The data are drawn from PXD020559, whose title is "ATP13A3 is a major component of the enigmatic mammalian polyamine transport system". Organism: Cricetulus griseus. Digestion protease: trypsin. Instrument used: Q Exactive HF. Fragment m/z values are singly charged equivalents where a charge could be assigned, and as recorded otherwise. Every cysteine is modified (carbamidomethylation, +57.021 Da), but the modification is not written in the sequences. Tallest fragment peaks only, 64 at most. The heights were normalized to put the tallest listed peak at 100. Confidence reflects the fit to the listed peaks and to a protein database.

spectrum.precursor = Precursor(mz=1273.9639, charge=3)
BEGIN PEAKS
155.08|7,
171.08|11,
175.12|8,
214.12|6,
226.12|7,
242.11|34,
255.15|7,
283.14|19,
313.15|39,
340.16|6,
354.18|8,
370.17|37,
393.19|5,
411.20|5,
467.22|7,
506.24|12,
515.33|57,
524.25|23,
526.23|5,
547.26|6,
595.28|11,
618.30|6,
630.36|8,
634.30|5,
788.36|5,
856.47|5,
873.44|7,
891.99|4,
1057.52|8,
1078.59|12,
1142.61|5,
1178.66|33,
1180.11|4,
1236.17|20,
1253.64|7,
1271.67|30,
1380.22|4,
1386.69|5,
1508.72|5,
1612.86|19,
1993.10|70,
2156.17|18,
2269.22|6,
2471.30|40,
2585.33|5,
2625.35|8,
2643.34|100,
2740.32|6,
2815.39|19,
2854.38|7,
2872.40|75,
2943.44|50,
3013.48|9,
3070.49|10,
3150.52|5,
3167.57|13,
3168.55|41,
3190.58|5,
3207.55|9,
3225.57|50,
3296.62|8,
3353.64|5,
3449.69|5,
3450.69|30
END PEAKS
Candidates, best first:
  (ac)-AGAAGPGAGPGAAGGDGDDSLYPIAVLIDELRNEDVQLR (0.99)
Chemical formula: C163H259N47O59
Precursor mass error: -0.3 ppm
Intensity explained: 90%
From protein: Protein phosphatase 2, regulatory subunit A, beta (Ppp2r1b, A0A8C2N0K7)
Measured neutral mass: 3818.870 Da
Stretches of unproven order: A1-G2, P10-A12, G15-D16, G17-D18, P23-I24, L31-R32, N33-E34, V36-L38
Peaks accounted for:
2643.34 y23
2872.40 y26
1993.10 y17
515.33 y4
3225.57 y31
2943.44 y27
3168.55 y30
2471.30 y21
313.15 b4
370.17 b5
242.11 b3
1178.66 y20 2+
1271.67 y10
3450.69 y34
524.25 b7
1236.17 y21 2+
2815.39 y25
1612.86 y13
283.14 AGPG internal
2156.17 y18
506.24 b7-H2O
1078.59 y18 2+
595.28 b8
171.08 b2
3207.55 y31-H2O
354.18 PGAAG internal
630.36 y5
3296.62 y32
2625.35 y23-H2O
175.12 y1
1253.64 y10-H2O
467.22 b6
226.12 AGP internal
2854.38 y26-H2O
155.08 GP internal
873.44 y7
2269.22 y19
214.12 a3
1386.69 y11
856.47 y14 2+
1142.61 y9
3353.64 y33
411.20 PGAAGG internal
788.36 b11-H2O
3150.52 y30-H2O
634.30 b9-H2O
891.99 y15 2+